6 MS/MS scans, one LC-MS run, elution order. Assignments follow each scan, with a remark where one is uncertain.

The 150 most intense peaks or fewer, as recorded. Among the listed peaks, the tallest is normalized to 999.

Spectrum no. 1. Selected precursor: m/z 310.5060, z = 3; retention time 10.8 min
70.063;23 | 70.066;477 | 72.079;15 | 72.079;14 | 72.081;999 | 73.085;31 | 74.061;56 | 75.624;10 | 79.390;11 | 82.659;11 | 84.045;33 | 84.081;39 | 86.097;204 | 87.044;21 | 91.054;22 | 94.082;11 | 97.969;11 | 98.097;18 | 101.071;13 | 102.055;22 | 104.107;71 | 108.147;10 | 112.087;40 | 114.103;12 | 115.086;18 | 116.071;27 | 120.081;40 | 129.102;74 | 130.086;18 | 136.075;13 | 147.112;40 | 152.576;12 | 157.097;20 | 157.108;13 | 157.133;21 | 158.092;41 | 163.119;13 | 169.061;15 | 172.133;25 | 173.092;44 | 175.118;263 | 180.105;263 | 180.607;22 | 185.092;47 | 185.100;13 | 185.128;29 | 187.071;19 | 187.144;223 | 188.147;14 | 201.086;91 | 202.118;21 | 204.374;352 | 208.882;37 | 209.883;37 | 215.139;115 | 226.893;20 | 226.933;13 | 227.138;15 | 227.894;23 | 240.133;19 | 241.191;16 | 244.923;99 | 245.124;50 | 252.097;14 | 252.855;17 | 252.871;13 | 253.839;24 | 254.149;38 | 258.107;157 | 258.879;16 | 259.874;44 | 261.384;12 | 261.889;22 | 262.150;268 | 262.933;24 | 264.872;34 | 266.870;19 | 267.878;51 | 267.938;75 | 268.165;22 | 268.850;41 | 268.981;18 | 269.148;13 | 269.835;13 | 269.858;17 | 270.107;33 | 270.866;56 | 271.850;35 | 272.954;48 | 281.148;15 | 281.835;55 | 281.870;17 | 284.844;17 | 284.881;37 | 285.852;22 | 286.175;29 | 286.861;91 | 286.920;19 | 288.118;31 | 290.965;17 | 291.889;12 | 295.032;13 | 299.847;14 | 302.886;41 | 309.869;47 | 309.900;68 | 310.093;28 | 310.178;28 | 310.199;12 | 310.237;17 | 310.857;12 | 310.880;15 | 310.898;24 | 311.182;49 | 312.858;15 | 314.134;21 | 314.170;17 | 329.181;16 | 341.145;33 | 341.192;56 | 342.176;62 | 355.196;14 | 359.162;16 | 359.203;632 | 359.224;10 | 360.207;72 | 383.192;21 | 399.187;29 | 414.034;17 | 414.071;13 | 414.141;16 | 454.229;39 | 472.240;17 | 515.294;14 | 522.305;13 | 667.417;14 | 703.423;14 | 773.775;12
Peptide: TLAEGVPSR
Estimated confidence: 0.99
Elemental formula: C39H68N12O14 | Calculated monoisotopic mass: 928.4978 Da | Error: -1.7 ppm | Precursor neutral mass: 928.496 Da | Order not shown by the fragments: T1-L2
Identified fragments: 175.118 y1; 262.150 y2; 359.203 y3; 180.105 y3++; 515.294 y5; 215.139 b2; 286.175 b3; 472.240 b5; 157.108 y1-H2O; 158.092 y1-NH3; 245.124 y2-NH3; 341.192 y3-H2O; 342.176 y3-NH3; 268.165 b3-H2O; 454.229 b5-H2O; 74.061 a1; 187.144 a2; 129.102 int. GV-CO; 157.097 int. GV; 157.133 int. LA-CO; 169.061 int. EG-H2O; 173.092 int. AE-CO; 185.092 int. PS; 185.128 int. LA; 187.071 int. EG; 201.086 int. AE; 254.149 int. GVP; 258.107 int. AEG; 314.170 int. LAE; 383.192 int. EGVP; 70.066 imm P; 72.081 imm V; 84.045 imm E-H2O; 86.097 imm L/I; 102.055 imm E; 112.087 imm R-NH3; 73.085 imm V isotope; 180.607 y3++ isotope; 188.147 a2 isotope; 360.207 y3 isotope

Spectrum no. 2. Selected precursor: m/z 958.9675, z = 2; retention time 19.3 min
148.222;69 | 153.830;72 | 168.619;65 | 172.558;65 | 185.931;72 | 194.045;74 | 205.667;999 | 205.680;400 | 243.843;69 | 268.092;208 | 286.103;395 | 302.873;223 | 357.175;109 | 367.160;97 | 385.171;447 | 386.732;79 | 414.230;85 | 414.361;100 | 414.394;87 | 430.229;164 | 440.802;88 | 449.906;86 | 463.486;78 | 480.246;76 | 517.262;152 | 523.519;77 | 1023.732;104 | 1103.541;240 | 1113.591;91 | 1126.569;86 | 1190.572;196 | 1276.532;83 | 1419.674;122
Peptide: [Acetyl]-ENVLTQSPAIM[Oxidation]SASPGEK
Estimated confidence: 0.90
Elemental formula: C80H133N21O31S | Calculated monoisotopic mass: 1915.9197 Da | Error: +0.4 ppm | Precursor neutral mass: 1915.920 Da | Order not shown by the fragments: E1-N2, T5-Q6, P8-A13, P15-K18
Identified fragments: 430.229 y4; 517.262 y5; 1103.541 y11; 1190.572 y12; 1419.674 y14; 286.103 b2; 385.171 b3; 1126.569 y12-CH4SO; 268.092 b2-H2O; 367.160 b3-H2O; 480.246 b4-H2O; 357.175 a3

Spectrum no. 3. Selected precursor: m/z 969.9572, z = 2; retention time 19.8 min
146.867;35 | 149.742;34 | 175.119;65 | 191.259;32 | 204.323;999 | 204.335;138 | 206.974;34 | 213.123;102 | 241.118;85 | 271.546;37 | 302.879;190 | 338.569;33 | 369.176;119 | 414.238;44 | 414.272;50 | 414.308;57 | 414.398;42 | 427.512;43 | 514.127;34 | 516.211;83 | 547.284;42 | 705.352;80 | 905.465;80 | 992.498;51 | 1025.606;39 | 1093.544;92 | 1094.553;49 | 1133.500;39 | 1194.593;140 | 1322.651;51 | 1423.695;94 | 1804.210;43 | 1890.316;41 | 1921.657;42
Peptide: [Acetyl]-DIQMTQSTSSLSASLGDR
Estimated confidence: 0.90
Elemental formula: C77H131N23O33S | Calculated monoisotopic mass: 1937.9000 Da | Error: -0.1 ppm | Precursor neutral mass: 1937.900 Da | Order not shown by the fragments: D1-S7, S10-L11, S12-A13, S14-D17
Identified fragments: 175.119 y1; 547.284 y5; 705.352 y7; 905.465 y9; 992.498 y10; 1093.544 y11; 1094.553 y11 isotope

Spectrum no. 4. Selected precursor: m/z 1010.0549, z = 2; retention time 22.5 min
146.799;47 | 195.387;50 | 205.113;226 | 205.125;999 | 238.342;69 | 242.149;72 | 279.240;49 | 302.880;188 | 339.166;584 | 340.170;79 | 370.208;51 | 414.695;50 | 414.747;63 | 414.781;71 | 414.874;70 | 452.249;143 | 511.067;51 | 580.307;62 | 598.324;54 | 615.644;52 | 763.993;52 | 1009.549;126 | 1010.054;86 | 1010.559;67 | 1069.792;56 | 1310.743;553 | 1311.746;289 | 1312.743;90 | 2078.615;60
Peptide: none found
Precursor neutral mass: 2018.095 Da

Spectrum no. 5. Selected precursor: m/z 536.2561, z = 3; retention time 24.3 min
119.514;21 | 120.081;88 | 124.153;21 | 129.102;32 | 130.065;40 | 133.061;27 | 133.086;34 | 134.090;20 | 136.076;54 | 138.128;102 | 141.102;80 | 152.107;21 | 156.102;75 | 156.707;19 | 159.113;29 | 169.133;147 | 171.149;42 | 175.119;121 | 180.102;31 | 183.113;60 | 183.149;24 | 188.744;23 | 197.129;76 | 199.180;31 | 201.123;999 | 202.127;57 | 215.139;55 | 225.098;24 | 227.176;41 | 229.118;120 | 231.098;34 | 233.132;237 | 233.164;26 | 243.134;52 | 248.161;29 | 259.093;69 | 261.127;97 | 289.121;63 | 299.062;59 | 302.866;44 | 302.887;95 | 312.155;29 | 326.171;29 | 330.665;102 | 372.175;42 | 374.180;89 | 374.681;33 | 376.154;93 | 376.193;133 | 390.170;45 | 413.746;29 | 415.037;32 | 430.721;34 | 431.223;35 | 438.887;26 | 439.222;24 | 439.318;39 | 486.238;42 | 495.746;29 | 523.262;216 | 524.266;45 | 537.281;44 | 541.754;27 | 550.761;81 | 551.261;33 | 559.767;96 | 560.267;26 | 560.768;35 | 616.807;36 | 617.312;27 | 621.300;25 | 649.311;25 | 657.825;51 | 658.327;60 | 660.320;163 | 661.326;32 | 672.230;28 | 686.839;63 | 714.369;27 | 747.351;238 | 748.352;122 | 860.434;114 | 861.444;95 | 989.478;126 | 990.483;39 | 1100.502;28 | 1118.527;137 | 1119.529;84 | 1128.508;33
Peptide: DIM[Oxidation]IEELSHFSNR
Estimated confidence: 0.99
Elemental formula: C68H107N19O24S | Calculated monoisotopic mass: 1605.7457 Da | Error: +0.5 ppm | Precursor neutral mass: 1605.746 Da | Order not shown by the fragments: D1-I2, S11-N12
Identified fragments: 175.119 y1; 376.193 y3; 523.262 y4; 660.320 y5; 330.665 y5++; 747.351 y6; 374.180 y6++; 860.434 y7; 430.721 y7++; 989.478 y8; 1118.527 y9; 559.767 y9++; 229.118 b2; 376.154 b3; 486.238 y8-H2O++; 1100.502 y9-H2O; 550.761 y9-H2O++; 312.155 b3-CH4SO; 201.123 a2; 215.139 int. IE-CO; 225.098 int. SH; 231.098 int. EE-CO; 233.132 int. IM[Oxidation]-CO; 243.134 int. IE; 259.093 int. EE; 261.127 int. IM[Oxidation]; 372.175 int. IEE; 390.170 int. M[Oxidation]IE; 120.081 imm F; 202.127 a2 isotope; 374.681 y6++ isotope; 431.223 y7++ isotope; 524.266 y4 isotope; 551.261 y9-H2O++ isotope; 560.267 y9++ isotope; 560.768 y9++ 2nd isotope; 661.326 y5 isotope; 748.352 y6 isotope; 861.444 y7 isotope; 990.483 y8 isotope; 1119.529 y9 isotope

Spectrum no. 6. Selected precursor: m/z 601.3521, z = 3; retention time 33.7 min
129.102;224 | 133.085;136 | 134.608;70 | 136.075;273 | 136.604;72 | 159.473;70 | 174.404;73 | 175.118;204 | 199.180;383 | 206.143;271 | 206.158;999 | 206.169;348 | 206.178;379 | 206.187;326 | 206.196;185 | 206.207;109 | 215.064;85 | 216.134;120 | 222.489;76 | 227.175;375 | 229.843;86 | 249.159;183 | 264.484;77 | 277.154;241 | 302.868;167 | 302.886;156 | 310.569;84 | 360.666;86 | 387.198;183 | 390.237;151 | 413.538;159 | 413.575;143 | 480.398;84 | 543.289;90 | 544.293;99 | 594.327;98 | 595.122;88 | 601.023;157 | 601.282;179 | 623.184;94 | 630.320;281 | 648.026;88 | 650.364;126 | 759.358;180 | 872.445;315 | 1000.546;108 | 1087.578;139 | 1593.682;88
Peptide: LLIYLVSKLESGVPDR
Estimated confidence: 0.99
Elemental formula: C83H140N20O24 | Calculated monoisotopic mass: 1801.0349 Da | Error: -0.3 ppm | Precursor neutral mass: 1801.034 Da | Order not shown by the fragments: I3-Y4, L5-V6, G12-V13, P14-D15
Identified fragments: 175.118 y1; 387.198 y3; 543.289 y5; 630.320 y6; 759.358 y7; 872.445 y8; 1000.546 y9; 1087.578 y10; 544.293 y10++; 650.364 y12++; 227.175 b2; 199.180 a2; 390.237 int. LIY; 136.075 imm Y

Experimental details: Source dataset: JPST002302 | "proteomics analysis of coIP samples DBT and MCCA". The sample was prepared from Mus musculus. The sample: genotype: wild type; treatment: IgG control pull-down. Cleavage enzyme: trypsin. Acquisition: HCD on Q Exactive.